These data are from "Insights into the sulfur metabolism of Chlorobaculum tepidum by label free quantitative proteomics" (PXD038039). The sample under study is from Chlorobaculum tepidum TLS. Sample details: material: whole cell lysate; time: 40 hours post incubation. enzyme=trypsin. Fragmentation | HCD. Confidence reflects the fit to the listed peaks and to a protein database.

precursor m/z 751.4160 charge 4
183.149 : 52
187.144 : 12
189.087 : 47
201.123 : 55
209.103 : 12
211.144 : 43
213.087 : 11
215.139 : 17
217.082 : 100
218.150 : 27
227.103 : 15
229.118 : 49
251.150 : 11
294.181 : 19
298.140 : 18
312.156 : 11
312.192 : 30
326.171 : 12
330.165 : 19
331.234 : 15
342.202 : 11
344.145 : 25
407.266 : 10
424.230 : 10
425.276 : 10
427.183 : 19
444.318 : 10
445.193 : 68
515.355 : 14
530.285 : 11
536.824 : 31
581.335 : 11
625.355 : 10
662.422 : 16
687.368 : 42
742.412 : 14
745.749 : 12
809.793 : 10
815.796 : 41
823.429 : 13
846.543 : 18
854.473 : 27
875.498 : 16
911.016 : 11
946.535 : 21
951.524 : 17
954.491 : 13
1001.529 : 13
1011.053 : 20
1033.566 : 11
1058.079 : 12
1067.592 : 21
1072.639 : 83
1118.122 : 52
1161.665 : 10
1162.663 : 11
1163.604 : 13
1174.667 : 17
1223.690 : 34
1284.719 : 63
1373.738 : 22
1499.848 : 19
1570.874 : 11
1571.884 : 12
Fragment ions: [(183.149, "internal LP-CO"), (187.144, "internal LT-CO"), (189.087, "a2"), (201.123, "y2-NH3"), (209.103, "internal HA"), (211.144, "internal LP"), (213.087, "internal PD"), (215.139, "internal LT"), (217.082, "b2"), (218.150, "y2"), (227.103, "internal PE"), (229.118, "internal DL"), (251.150, "internal LH"), (294.181, "internal PLT-H2O"), (298.140, "internal PEA"), (312.156, "b3-H2O"), (312.192, "internal PLT"), (326.171, "internal DLP"), (330.165, "b3"), (331.234, "y3"), (342.202, "internal LDL"), (344.145, "internal DLD"), (424.230, "internal HASK"), (425.276, "internal LPLT"), (427.183, "b4-H2O"), (444.318, "y4"), (445.193, "b4"), (515.355, "y5"), (536.824, "y10(2+)"), (625.355, "internal PLTLEA"), (662.422, "y6"), (745.749, "y21(3+)"), (815.796, "y23(3+)"), (846.543, "y8"), (854.473, "y16(2+)"), (911.016, "y17(2+)"), (946.535, "y18(2+)"), (1011.053, "y19(2+)"), (1067.592, "y20(2+)"), (1072.639, "y10"), (1118.122, "y21(2+)"), (1174.667, "y22(2+)"), (1284.719, "y12"), (1499.848, "y14"), (1570.874, "y15"), (1571.884, "y15+i")]
Proposed peptide: TDLDLPLTLEALHASKPDPEALFALLAK
Match confidence: 99%
Modifications: none
Formula: C138H224N32O42
Mass error: -0.9 ppm
Share of listed intensity explained: 81%
Protein match: DNA polymerase I (polA, Q8KBW5)
Protein positions: 280-307
Organism: Chlorobaculum tepidum
Observed mass: 3001.635 Da
Order not shown by the fragments: T1-D2, S15-K16, P17-D18, P19-E20, A21-L22, A27-K28